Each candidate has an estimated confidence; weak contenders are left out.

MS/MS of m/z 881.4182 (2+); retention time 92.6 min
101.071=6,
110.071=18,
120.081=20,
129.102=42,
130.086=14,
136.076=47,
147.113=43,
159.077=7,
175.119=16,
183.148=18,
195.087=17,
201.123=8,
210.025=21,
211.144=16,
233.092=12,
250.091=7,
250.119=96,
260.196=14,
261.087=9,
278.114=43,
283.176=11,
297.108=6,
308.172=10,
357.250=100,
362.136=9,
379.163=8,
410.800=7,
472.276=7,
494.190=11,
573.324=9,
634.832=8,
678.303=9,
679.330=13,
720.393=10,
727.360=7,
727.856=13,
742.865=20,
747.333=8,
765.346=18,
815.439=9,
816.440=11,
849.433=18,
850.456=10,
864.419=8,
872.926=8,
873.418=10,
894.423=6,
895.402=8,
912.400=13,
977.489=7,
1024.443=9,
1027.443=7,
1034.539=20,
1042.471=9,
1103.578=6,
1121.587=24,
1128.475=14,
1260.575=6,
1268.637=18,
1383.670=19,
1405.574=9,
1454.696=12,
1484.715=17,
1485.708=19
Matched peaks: 147.113 = y1 | 260.196 = y2 | 357.250 = y3 | 472.276 = y4 | 573.324 = y5 | 720.393 = y6 | 849.433 = y7 | 1034.539 = y9 | 1121.587 = y10 | 1268.637 = y11 | 634.832 = y11^2+ | 1383.670 = y12 | 1484.715 = y13 | 742.865 = y13^2+ | 278.114 = b2 | 379.163 = b3 | 494.190 = b4 | 1405.574 = b12 | 129.102 = y1-18 | 130.086 = y1-17 | 1103.578 = y10-18 | 261.087 = b2-17 | 362.136 = b3-17 | 895.402 = b8-18 | 1024.443 = b9-18 | 250.119 = a2 | 183.148 = int. PL-28 | 211.144 = int. PL | 120.081 = F immonium | 136.076 = Y immonium | 1485.708 = y13 13C
Proposed peptides:
* NYTDFSGKEFTDPLK, probability 0.99
Mods: none
Formula: C80H116N18O27
Theoretical neutral mass: 1760.8257 Da
Error: -2.2 ppm
Explained intensity: 67%
Cleavages seen: 12 of 14
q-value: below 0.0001
From protein: Phytanoyl-CoA dioxygenase family protein (DPMN_108274, A0A9D4K8T4)
Residues: 261-275
Observed mass: 1760.822 Da

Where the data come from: The sample originates from Dreissena rostriformis bugensis. Digestive gland lysed in urea/thiourea/CHAPS buffer, sonicated, reduced, alkylated and trypsin-digested in solution; nano-LC on PepMap C18 (50 cm) with 170 min gradient; Q Exactive HF-X data-dependent acquisition, top 15. Sample conditions: material: digestive gland. The proteins had been digested by trypsin. Acquisition instrument: Q Exactive HF-X.